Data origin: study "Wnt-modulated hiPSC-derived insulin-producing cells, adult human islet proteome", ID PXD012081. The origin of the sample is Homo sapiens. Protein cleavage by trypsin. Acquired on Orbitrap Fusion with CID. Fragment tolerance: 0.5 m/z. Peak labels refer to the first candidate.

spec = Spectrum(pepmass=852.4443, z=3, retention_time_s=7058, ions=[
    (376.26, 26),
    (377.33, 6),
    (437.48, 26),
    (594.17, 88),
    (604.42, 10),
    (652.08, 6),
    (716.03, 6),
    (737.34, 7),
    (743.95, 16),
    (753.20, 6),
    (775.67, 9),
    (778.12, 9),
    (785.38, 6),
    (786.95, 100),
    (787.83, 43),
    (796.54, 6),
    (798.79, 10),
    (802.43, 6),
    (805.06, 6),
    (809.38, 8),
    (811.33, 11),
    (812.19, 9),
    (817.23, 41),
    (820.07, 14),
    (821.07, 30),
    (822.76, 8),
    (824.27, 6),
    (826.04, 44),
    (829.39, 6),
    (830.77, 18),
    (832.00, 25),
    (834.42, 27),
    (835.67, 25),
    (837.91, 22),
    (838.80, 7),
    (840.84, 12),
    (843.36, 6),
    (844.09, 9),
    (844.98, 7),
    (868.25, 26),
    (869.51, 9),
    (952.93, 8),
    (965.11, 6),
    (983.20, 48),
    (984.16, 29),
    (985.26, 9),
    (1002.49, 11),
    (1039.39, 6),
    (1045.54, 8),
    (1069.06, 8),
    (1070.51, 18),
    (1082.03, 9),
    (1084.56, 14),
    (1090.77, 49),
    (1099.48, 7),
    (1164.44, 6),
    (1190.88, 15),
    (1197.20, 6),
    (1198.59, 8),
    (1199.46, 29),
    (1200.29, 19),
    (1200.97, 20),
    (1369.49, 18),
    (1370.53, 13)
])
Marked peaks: 376.26 = y1, 604.42 = y3, 437.48 = y5++, 1002.49 = y6, 594.17 = y8++, 786.95 = y12++, 1084.56 = y17++, 753.20 = b5, 868.25 = b6, 983.20 = b7, 1070.51 = b8, 1369.49 = b11, 1090.77 = b18++, 377.33 = y1 isotope, 984.16 = b7 isotope, 1370.53 = b11 isotope
Suggested sequence: [+229.1629]-GTYTTDDSPSDIAEIRLDK[+229.1629]
Match confidence: 99%
Could also be: none in contention
Mods: a TMT 6/10/11-plex tag on the N-terminus and a TMT 6/10/11-plex tag on K19 | Chemical formula: C104[13C]8H181N25[15N]2O40 | Mass error: -2.2 ppm | Matched intensity: 44% | Backbone bonds with an ion: 10 of 18 | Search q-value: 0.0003 | Protein's organism: Homo sapiens